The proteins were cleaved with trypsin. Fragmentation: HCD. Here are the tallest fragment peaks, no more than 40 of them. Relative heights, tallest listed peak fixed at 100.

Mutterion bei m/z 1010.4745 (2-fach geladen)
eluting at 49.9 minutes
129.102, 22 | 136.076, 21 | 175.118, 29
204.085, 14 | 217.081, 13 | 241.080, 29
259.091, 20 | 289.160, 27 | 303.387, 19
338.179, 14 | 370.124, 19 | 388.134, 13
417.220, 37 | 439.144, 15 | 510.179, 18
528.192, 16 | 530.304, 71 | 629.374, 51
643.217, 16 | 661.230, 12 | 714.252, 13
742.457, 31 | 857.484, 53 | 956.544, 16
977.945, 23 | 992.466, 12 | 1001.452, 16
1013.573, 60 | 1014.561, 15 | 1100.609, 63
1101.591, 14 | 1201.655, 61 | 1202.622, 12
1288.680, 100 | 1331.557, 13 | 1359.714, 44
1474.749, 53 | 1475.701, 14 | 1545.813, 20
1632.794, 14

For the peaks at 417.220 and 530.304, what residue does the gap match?
The interval measures 113.084 and matches leucine or isoleucine (L/I), residue mass 113.084.

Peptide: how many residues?
19 residues.

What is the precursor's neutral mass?
2018.934 Da, found by subtracting 1.00728 from the m/z and multiplying the difference by 2.

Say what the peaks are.
175.118 = y1 +R, 289.160 = y2 +N, 417.220 = y3 +Q, 530.304 = y4 +L, 629.374 = y5 +V, 742.457 = y6 +I, 857.484 = y7 +D, 956.544 = y8 +V, 1013.573 = y9 +G, 1100.609 = y10 +S, 1201.655 = y11 +T, 1288.680 = y12 +S, 1359.714 = y13 +A, 1474.749 = y14 +D, 1545.813 = y15 +A, 1632.794 = y16 +S, 259.091 = b2 +EE, 388.134 = b3 +E, 661.230 = b6 +SAD, 241.080 = b2-H2O, 370.124 = b3-H2O, 528.192 = b5-H2O, 643.217 = b6-H2O, 714.252 = b7-H2O, 1001.452 = precursor-H2O++, 217.081 = internal ES

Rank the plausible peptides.
EEESADASTSGVDIVLQNR
Assignment confidence: very strong, 99%
Competing matches: n/a

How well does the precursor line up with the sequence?
Taking 1010.4769 as the calculated m/z, the error equals -2.4 ppm.